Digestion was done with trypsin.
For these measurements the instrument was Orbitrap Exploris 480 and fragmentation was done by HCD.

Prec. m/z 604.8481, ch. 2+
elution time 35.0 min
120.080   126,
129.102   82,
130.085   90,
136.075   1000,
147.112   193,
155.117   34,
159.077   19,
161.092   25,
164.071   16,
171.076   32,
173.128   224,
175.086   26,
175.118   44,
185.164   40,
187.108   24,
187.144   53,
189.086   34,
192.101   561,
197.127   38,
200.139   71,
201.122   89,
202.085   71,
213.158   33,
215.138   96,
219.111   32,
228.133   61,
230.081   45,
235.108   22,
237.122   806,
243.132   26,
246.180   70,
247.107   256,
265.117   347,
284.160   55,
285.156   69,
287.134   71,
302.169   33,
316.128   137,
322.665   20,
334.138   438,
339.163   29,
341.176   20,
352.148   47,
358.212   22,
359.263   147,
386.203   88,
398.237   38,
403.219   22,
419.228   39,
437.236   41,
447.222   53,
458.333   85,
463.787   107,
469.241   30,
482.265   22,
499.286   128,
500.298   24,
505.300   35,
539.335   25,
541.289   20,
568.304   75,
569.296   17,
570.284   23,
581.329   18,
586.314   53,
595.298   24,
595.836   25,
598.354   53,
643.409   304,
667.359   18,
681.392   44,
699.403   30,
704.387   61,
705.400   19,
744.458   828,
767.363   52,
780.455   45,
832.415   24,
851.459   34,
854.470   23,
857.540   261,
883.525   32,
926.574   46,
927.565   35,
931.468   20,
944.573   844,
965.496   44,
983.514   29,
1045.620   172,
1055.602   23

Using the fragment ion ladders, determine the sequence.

The precursor sits at m/z 604.8481 with charge 2+, so the neutral mass is 1207.682 Da.

y fragments, read from the C-terminus, starting with one water and one proton (19.018):
y1 147.112: +128.094 = K
y2 246.180: +99.068 = V
y3 359.263: +113.083 = L/I
y4 458.333: +99.070 = V
y6 643.409: +185.076 = tentatively A + N, or G + Q, order unknown
y7 744.458: +101.049 = T
y8 857.540: +113.082 = L/I
y9 944.573: +87.033 = S
y10 1045.620: +101.047 = T
The gap from the last y ion to the whole peptide (MH+) is 163.07, which corresponds to Y

b ladder from the N-terminus, baseline proton = 1.007:
b2 265.117: +264.110 = tentatively T + Y, order unknown
b3 352.148: +87.031 = S

That gives YTSLT(185.076 Da)VLVK; these steps do not settle the rest. I and L are not distinguished.

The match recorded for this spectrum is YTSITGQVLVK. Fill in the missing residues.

185.076 Da is GQ, whose residues add up to 185.080.
Total: 1207.681 Da calculated, 1207.682 Da from the precursor.

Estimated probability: 0.99
Identified fragments:
m/z 147.11: y1
m/z 246.18: y2
m/z 359.26: y3
m/z 458.33: y4
m/z 643.41: y6
m/z 744.46: y7
m/z 857.54: y8
m/z 944.57: y9
m/z 1045.62: y10
m/z 265.12: b2
m/z 352.15: b3
m/z 129.10: y1-H2O
m/z 130.09: y1-NH3
m/z 463.79: y9-H2O 2+
m/z 247.11: b2-H2O
m/z 334.14: b3-H2O
m/z 447.22: b4-H2O
m/z 832.42: b8-H2O
m/z 237.12: a2
m/z 595.84: prec-H2O 2+
m/z 159.08: int(TG)
m/z 161.09: int(TS-CO)
m/z 171.08: int(TS-H2O)
m/z 173.13: int(SI-CO)
m/z 185.16: int(VL-CO)
m/z 187.14: int(IT-CO)
m/z 189.09: int(TS)
m/z 197.13: int(IT-H2O)
m/z 200.14: int(QV-CO)
m/z 201.12: int(SI)
m/z 213.16: int(VL)
m/z 215.14: int(IT)
m/z 228.13: int(QV)
m/z 284.16: int(TSI-H2O)
m/z 285.16: int(GQV)
m/z 287.13: int(TGQ)
m/z 302.17: int(TSI)
m/z 386.20: int(TGQV)
m/z 398.24: int(GQVL)
m/z 403.22: int(TSIT)
m/z 136.08: immonium Y